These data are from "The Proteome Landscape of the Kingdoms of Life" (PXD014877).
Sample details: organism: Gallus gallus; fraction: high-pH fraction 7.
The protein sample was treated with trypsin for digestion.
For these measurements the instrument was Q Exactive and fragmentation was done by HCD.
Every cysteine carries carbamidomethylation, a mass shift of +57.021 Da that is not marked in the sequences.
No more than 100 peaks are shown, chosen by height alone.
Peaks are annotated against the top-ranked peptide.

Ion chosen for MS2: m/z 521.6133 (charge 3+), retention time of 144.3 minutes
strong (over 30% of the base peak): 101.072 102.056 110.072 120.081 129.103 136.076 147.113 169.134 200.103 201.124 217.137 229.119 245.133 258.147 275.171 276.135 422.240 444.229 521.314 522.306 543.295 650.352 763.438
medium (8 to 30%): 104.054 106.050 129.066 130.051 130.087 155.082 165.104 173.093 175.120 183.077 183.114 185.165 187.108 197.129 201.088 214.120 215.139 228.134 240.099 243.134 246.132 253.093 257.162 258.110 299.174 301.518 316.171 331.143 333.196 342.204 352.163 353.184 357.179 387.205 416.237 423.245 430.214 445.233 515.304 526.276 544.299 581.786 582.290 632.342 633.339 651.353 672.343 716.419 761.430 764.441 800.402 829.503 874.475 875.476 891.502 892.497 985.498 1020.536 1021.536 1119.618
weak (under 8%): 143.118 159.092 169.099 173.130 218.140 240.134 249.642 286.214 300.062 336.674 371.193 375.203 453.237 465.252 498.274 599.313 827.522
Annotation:
m/z 147.113: y1
m/z 275.171: y2
m/z 422.240: y3
m/z 650.352: y5
m/z 763.438: y6
m/z 891.502: y7
m/z 1020.536: y8
m/z 1119.618: y9
m/z 245.133: b2
m/z 316.171: b3
m/z 444.229: b4
m/z 543.295: b5
m/z 672.343: b6
m/z 800.402: b7
m/z 129.103: y1-H2O
m/z 130.087: y1-NH3
m/z 257.162: y2-H2O
m/z 258.147: y2-NH3
m/z 632.342: y5-H2O
m/z 874.475: y7-NH3
m/z 526.276: b5-NH3
m/z 217.137: a2
m/z 416.237: a4
m/z 515.304: a5
m/z 200.103: int AQ
m/z 201.124: int VE-CO
m/z 215.139: int LE-CO
m/z 228.134: int QV
m/z 229.119: int VE
m/z 240.099: int EQ-H2O
m/z 243.134: int LE
m/z 258.110: int EQ
m/z 276.135: int FQ
m/z 299.174: int AQV
m/z 331.143: int MAQ
m/z 342.204: int LEV
m/z 353.184: int EQL-H2O
m/z 357.179: int QVE
m/z 371.193: int EQL
m/z 375.203: int VFQ
m/z 430.214: int MAQV
m/z 101.072: immonium Q
m/z 102.056: immonium E
m/z 104.054: immonium M
m/z 120.081: immonium F
m/z 218.140: a2 iso1
m/z 423.245: y3 iso1
m/z 445.233: b4 iso1
m/z 544.299: b5 iso1
m/z 651.353: y5 iso1
m/z 764.441: y6 iso1
m/z 875.476: y7-NH3 iso1
m/z 1021.536: y8 iso1
Peptide call: LMAQVEQLEVFQK
Match probability: 99%
Runners-up: -
Chemical formula: C70H115N17O21S
Monoisotopic mass: 1561.8174 Da
Precursor error: +0.4 ppm
Explained intensity: 68%
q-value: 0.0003
Observed mass: 1561.818 Da
Residues whose order the peaks leave open: L1-M2, E9-V10